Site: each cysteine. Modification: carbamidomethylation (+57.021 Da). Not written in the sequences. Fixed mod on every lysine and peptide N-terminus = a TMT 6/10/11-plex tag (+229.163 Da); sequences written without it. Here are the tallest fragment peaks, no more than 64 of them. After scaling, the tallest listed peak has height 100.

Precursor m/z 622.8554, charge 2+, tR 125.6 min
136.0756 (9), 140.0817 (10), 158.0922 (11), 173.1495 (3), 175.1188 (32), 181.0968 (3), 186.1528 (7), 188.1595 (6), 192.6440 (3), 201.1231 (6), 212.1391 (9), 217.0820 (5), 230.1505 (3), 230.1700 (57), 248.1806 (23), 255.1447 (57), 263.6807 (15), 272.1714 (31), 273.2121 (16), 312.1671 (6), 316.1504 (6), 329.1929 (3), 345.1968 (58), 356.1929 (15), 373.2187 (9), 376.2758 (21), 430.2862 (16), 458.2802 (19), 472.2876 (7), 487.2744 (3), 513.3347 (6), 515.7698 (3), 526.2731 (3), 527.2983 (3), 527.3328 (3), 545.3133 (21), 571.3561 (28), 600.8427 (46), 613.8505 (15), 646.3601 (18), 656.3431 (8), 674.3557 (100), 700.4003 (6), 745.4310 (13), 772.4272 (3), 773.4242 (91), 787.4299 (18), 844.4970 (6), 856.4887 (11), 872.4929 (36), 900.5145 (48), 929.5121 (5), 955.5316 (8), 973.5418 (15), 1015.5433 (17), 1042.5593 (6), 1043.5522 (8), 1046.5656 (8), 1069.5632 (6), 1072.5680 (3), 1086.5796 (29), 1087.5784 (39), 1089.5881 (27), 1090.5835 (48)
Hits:
* DISEVVTPR (99%)
Formula: C51[13C]4H94N13[15N]O18
Intensity explained: 65%
Backbone bonds with an ion: 8 of 8
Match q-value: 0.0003
Source protein: Complement factor B (CFB, P00751)
Protein's organism: Homo sapiens
Precursor neutral mass: 1243.696 Da
Order not fixed by the main ion series: none
Peak annotations: y1-NH3 at 158.0922, y1 at 175.1188, int IS at 201.1231, int SE at 217.0820, tag ion at 230.1700, y2-NH3 at 255.1447, y2 at 272.1714, int SEV at 316.1504, b1 at 345.1968, y3-NH3 at 356.1929, y3 at 373.2187, a2 at 430.2862, b2 at 458.2802, y4 at 472.2876, b3-H2O at 527.2983, b3 at 545.3133, y5 at 571.3561, precursor-H2O²⁺ at 613.8505, a4 at 646.3601, b4-H2O at 656.3431, b4 at 674.3557, y6 at 700.4003, a5 at 745.4310, b5 at 773.4242, y7 at 787.4299, a6 at 844.4970, b6 at 872.4929, y8 at 900.5145, b7-H2O at 955.5316, b7 at 973.5418

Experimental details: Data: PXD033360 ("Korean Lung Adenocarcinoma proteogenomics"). Sample origin: Homo sapiens. Sample details: material: lung tissue; clinical group: never-smoker lung adenocarcinoma without EGFR or ALK alteration; extract: tryptic peptides, high-pH reversed-phase fraction, global proteome; fraction: 12. Proteins were subjected to digestion with trypsin. Instrument: Q Exactive; fragmentation: HCD.